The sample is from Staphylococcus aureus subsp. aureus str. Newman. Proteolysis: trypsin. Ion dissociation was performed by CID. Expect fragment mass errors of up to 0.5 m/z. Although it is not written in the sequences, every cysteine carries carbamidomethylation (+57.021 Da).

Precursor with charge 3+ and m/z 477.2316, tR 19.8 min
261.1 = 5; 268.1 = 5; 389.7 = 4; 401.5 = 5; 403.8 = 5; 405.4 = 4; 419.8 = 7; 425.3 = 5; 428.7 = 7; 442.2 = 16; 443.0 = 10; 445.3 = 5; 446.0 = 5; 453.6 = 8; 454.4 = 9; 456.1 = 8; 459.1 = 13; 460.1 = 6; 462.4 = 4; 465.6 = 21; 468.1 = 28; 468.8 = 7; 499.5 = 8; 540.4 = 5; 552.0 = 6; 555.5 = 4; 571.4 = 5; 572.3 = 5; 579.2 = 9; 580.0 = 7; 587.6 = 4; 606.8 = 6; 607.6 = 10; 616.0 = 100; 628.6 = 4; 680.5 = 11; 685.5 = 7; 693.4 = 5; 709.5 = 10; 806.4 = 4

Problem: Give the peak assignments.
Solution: 616.0 is y11^2+, 465.6 is y7^2+, 453.6 is y12^3+, 552.0 is y9^2+, 540.4 is y4, 425.3 is y3

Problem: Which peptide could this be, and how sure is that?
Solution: AKGAGDENFDHLR (prob. 99%)

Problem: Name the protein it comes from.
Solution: Probable transcriptional regulatory protein NWMN_0638 (NWMN_0638, A6QEX8), residues 71 to 83.

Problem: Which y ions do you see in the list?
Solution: y3, y4, y7, y9, y11 and y12.

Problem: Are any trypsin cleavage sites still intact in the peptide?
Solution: 1 altogether: after K2.

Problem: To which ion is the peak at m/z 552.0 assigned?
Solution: The ion y9^2+ gives the peak at m/z 552.0; it corresponds to the last 9 residues (GDENFDHLR), charge 2+.